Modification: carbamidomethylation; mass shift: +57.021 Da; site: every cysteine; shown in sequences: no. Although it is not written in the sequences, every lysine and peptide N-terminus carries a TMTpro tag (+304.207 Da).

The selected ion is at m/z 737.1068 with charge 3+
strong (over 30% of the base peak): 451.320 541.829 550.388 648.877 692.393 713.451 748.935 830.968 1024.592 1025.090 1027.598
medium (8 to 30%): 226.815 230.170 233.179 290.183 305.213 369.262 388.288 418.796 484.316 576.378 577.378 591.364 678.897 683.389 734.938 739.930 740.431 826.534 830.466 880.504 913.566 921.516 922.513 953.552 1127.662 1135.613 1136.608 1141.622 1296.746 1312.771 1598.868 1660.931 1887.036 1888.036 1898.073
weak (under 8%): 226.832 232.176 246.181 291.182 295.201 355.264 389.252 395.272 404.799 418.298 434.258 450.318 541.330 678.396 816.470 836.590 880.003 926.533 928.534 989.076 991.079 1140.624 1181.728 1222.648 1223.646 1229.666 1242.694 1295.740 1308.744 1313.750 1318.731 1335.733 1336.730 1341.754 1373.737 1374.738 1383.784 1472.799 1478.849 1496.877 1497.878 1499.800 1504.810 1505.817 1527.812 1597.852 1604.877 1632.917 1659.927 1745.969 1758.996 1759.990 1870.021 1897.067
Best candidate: KVMDVDSLYVK
Estimated confidence: firm, 99%
Modifications: only the fixed ones
Elemental formula: C82[13C]21H172N16[15N]6O27S
Calculated monoisotopic mass: 2208.3010 Da
Explained intensity: 56%
Protein: Large ribosomal subunit protein uL22 (rplV, Q6MJ19)
Neutral mass: 2208.299 Da
Stretches of unproven order: none
Peak assignments:
  451.320 y1
  541.829 b4^2+
  648.877 b6^2+
  692.393 b7^2+
  550.388 y2
  713.451 y3
  748.935 b8^2+
  830.968 b9^2+ iso1
  913.566 y5
  830.466 b9^2+
  740.431 b8-H2O^2+ iso1
  739.930 b8-H2O^2+
  683.389 b7-H2O^2+
  418.796 b2^2+
  1127.662 y7
  305.213 cleaved tag
  591.364 b5^2+
  484.316 b3^2+
  1296.746 b6
  826.534 y4
  369.262 b1^2+
  1660.931 b9 iso1
  1374.738 y9 iso1
  1242.694 y8
  836.590 b2
  1472.799 y10
  1659.927 b9
  1373.737 y9
  1383.784 b7
  1181.728 b5
  880.003 b10^2+
  1759.990 b10 iso1
  1478.849 b8-H2O
  1758.996 b10

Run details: Sample: Bdellovibrio bacteriovorus HD100. Sample conditions: strain: HD100 and K-12 MG1655; material: cell pellet; genotype: wild type; medium: Ca/HEPES buffer. Enzyme: trypsin. Note that the instrument was Orbitrap Fusion Lumos.